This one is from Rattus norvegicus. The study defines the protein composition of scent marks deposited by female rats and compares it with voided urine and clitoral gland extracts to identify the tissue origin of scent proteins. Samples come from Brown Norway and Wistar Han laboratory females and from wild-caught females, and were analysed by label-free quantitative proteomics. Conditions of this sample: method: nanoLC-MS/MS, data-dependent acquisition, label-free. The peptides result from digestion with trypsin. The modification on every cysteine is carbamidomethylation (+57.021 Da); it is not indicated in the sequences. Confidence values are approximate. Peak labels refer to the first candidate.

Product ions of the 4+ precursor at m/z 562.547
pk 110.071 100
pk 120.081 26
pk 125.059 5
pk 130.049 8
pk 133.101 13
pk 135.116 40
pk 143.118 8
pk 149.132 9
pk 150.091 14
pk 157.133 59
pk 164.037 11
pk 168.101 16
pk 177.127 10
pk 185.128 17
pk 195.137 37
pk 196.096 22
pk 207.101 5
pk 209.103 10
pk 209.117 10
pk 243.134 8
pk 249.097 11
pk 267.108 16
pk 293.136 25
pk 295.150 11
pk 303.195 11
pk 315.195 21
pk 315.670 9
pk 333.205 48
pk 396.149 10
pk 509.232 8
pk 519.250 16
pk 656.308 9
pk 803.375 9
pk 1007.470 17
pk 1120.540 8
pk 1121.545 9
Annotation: 519.25 y4 | 656.31 y5 | 803.38 y6 | 1007.47 y8 | 1120.54 y9 | 185.13 b2 | 157.13 a2 | 396.15 int EHE | 509.23 int IEHE | 110.07 imm. H | 120.08 imm. F | 1121.55 y9 M+1
Assignment: AIIEHEILHALGFFHEQSR (fairly confident)
Modified residues: none
Calculated monoisotopic mass: 2246.1596 Da
Share of listed intensity explained: 43%
Bonds covered: 6 of 18
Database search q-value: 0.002
Protein: Meprin A subunit alpha (Mep1a, Q64230)
Protein positions: 152-170
Organism: Rattus norvegicus
Neutral mass: 2246.159 Da
Order not shown by the fragments: A1-I2, I3-A10, G12-F13, E16-R19